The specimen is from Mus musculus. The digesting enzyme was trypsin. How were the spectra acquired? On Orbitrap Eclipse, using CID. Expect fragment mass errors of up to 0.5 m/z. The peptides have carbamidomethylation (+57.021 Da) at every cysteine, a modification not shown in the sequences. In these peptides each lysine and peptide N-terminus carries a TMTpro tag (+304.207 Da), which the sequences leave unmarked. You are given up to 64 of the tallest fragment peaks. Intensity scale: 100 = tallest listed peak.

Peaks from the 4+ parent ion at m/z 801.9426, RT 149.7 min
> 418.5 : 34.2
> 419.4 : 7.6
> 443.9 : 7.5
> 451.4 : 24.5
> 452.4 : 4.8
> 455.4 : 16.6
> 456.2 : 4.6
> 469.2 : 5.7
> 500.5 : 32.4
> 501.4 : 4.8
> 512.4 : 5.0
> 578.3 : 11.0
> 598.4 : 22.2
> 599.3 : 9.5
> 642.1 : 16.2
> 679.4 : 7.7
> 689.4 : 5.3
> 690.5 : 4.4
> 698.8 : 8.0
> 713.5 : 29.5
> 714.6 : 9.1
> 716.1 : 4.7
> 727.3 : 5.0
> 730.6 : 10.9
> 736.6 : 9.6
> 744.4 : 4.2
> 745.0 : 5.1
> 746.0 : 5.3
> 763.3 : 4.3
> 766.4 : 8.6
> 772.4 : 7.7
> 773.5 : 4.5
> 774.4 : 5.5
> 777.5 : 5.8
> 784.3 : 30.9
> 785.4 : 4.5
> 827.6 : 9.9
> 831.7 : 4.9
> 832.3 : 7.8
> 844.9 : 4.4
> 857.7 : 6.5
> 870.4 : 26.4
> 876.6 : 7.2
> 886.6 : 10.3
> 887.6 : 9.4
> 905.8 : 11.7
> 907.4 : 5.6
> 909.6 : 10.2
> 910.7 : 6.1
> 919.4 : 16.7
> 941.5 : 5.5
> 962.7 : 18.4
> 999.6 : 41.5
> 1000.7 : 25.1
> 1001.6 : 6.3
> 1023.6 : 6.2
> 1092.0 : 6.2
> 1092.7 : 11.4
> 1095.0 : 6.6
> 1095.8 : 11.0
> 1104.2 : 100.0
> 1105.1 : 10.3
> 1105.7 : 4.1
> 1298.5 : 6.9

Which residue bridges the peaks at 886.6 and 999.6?
Here the gap is 113.0, a match for leucine or isoleucine (L/I) with its residue mass of 113.1.

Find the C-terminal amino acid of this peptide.
Lysine (K)

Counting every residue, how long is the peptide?
Its length is 24 residues.

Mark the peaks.
451.4 is y1, 598.4 is y2, 713.5 is y3, 909.6 is y5, 455.4 is y5++, 1023.6 is y6, 512.4 is y6++, 642.1 is y8++, 698.8 is y9++, 876.6 is y13++, 418.5 is b1, 772.4 is b5, 886.6 is b6, 999.6 is b7, 500.5 is b7++, 870.4 is b14++, 905.8 is b15++, 419.4 is b1 13C, 452.4 is y1 13C, 599.3 is y2 13C, 714.6 is y3 13C, 773.5 is b5 13C, 910.7 is y5 13C, 1000.7 is b7 13C

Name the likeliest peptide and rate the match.
IPGSINIPLDEVGEALQMNPVDFK (0.99)

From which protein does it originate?
Thiosulfate sulfurtransferase/rhodanese-like domain-containing protein 3 (Tstd3, Q9D0B5), residues 73 to 96.

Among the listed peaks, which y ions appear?
y1, y2, y3, y5, y6, y8, y9 and y13.